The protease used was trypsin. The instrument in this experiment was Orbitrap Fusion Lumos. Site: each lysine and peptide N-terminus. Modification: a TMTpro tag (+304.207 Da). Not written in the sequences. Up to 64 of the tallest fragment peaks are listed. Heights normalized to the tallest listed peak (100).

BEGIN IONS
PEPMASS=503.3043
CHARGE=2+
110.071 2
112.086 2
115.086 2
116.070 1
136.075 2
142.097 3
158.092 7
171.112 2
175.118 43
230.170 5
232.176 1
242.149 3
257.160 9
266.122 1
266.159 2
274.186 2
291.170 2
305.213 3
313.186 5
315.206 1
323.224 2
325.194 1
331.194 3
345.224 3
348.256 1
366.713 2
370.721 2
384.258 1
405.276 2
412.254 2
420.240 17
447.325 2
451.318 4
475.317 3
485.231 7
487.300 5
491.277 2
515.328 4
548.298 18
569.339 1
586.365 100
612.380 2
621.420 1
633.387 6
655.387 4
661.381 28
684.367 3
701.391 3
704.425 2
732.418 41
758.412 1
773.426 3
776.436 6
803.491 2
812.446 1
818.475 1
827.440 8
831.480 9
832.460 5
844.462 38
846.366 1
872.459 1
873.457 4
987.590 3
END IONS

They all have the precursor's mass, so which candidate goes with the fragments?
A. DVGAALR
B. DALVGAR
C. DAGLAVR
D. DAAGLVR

Answer C: DAGLAVR. The b and y ions that match come to 5 for A, 6 for B, 11 for C and 8 for D.

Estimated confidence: confident
Ions assigned: 586.365: y(6), 175.118: y(1), 732.418: b(5), 661.381: b(4), 548.298: b(3), 420.240: b(1), 831.480: b(6), 257.160: y(2)-NH3, 158.092: y(1)-NH3, 633.387: a(4), 313.186: int. AGLA, 515.328: y(5), 345.224: y(3), 242.149: int. AGL, 305.213: tag ion, 491.277: b(2), 274.186: y(2), 171.112: int. GL, 803.491: a(6), 704.425: a(5), 112.086: R-NH3 immonium, 569.339: y(6)-NH3